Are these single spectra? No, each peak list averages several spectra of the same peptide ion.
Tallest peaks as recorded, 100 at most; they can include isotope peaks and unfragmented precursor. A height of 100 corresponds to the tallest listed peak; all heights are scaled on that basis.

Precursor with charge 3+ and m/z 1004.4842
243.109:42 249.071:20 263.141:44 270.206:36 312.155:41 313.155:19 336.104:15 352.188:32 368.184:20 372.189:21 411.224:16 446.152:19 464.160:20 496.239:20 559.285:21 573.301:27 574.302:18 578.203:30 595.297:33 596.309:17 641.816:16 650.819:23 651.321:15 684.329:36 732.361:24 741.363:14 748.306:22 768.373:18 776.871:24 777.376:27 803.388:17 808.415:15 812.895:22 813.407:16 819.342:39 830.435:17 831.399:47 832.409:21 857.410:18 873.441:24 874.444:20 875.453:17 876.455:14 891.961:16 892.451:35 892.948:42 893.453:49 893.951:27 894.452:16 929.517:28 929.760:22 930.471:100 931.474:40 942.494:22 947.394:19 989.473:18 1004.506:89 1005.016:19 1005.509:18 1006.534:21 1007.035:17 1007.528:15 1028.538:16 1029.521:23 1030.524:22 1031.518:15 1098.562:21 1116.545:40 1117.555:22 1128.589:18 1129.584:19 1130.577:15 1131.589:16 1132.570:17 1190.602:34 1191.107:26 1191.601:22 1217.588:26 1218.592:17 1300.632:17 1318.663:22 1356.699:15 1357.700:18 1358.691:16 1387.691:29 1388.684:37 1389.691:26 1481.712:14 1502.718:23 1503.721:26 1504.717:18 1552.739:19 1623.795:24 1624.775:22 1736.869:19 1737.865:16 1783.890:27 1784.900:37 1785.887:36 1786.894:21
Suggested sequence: KQDPSGAFVWTTYAALQSLQAGLNQSDD (0.99)
Formula: C132H199N35O46
Calculated monoisotopic mass: 3010.4308 Da
Share of listed intensity explained: 43%
Taxon: Escherichia coli
Identified fragments:
mz,ion
249.071,y2
313.155,internal-PSGA
336.104,y3
372.189,b3
446.152,y4-H2O
464.160,y4
559.285,internal-PSGAFV
578.203,y5
595.297,b6-H2O
596.309,b6-H2O M+1
650.819,b12-H2O++
651.321,b12-H2O++ M+1
684.329,b7
732.361,b13-H2O++
741.363,b13++
748.306,y7
768.373,b14-NH3++
776.871,b14++
777.376,b14++ M+1
803.388,b15-H2O++
813.407,b8-H2O
819.342,y8
831.399,b8
832.409,b8 M+1
930.471,b9
931.474,b9 M+1
947.394,y9
1098.562,b10-H2O
1116.545,b10
1117.555,b10 M+1
1132.570,b21++
1217.588,b11
1218.592,b11 M+1
1300.632,b12-H2O
1318.663,b12
1388.684,y13
1389.691,y13 M+1
1481.712,b13
1552.739,b14
1623.795,b15
1624.775,b15 M+1
1736.869,b16
1737.865,b16 M+1

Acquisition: Sample origin: Escherichia coli. The fragments were produced by HCD.